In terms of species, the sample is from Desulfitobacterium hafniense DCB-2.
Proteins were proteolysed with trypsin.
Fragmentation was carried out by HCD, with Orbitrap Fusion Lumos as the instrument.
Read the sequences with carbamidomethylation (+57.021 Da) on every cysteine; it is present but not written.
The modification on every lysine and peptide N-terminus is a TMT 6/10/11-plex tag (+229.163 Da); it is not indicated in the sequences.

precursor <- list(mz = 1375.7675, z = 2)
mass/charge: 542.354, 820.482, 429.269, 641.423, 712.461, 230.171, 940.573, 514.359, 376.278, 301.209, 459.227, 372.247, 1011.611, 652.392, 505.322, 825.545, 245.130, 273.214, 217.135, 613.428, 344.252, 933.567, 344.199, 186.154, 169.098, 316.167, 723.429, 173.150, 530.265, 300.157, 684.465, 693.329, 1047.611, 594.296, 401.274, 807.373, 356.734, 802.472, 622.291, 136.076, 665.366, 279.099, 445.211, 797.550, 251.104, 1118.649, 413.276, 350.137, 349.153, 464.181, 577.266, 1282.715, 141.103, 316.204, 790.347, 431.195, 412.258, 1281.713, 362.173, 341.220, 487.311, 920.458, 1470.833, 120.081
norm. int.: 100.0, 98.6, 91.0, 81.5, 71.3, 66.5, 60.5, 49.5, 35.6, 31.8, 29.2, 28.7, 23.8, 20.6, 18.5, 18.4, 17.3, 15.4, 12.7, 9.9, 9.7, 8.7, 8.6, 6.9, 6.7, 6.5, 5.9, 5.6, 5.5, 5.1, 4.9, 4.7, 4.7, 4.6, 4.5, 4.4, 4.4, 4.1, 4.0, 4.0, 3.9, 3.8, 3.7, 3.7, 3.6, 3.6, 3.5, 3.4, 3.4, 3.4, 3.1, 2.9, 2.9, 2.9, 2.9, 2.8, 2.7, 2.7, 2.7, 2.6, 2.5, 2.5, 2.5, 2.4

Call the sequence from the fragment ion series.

Precursor m/z 1375.7675 at 2+ works out to 2749.520 Da neutral mass.

Here is the y series, read from the C-terminus and starting from water plus a proton (19.018):
y1 376.278: +357.260 = K(+229.16)
y2 505.322: +129.044 = E
y3 652.392: +147.070 = F
y4 723.429: +71.037 = A
y5 820.482: +97.053 = P
y6 933.567: +113.085 = L/I
y7 1047.611: +114.044 = N
y8 1118.649: +71.038 = A
y9 1281.713: +163.064 = Y
The whole peptide (MH+) lies 1468.81 above the last y ion, matching an open gap

Here is the b series, read from the N-terminus and starting from a proton (1.007):
b1 301.209: +300.202 = A with the terminal +229.16
b2 372.247: +71.038 = A
b3 429.269: +57.022 = G
b4 542.354: +113.085 = L/I
b5 641.423: +99.069 = V
b6 712.461: +71.038 = A
b7 825.545: +113.084 = L/I
b8 940.573: +115.028 = D
b9 1011.611: +71.038 = A

The complement of y 1281.713 lies 458.21 from b 1011.611: an open gap

Putting the steps together: AAGLVALDA[458.21]YANLPAFEK. This is not a full sequence. L stands for leucine or isoleucine, which have the same mass.

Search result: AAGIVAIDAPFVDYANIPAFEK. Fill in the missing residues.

Gap 458.21 -> PFVD (458.217)
Peptide mass: 2749.510 Da (calculated).

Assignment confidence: high, 99%
Peak identities:
  120.081 imm F
  136.076 imm Y
  141.103 int. AP-CO
  169.098 int. AP
  217.135 int. PF-CO
  230.171 tag ion
  245.130 int. PF
  251.104 int. DY-CO
  273.214 a1
  279.099 int. DY
  300.157 int. AID
  301.209 b1
  316.167 int. APF
  341.220 int. AGIV
  344.199 int. PFV
  344.252 a2
  349.153 int. YAN
  350.137 int. DYA
  362.173 int. FVD
  372.247 b2
  376.278 y1
  401.274 a3
  429.269 b3
  431.195 int. DAPF
  445.211 int. PAFE
  459.227 int. PFVD
  464.181 int. DYAN
  487.311 y2-H2O
  505.322 y2
  514.359 a4
  542.354 b4
  613.428 a5
  622.291 int. PFVDY
  641.423 b5
  652.392 y3
  684.465 a6
  693.329 int. PFVDYA
  712.461 b6
  723.429 y4
  797.550 a7
  802.472 y5-H2O
  820.482 y5
  825.545 b7
  933.567 y6
  940.573 b8
  1011.611 b9
  1047.611 y7
  1118.649 y8
  1281.713 y9
  1282.715 y9 iso1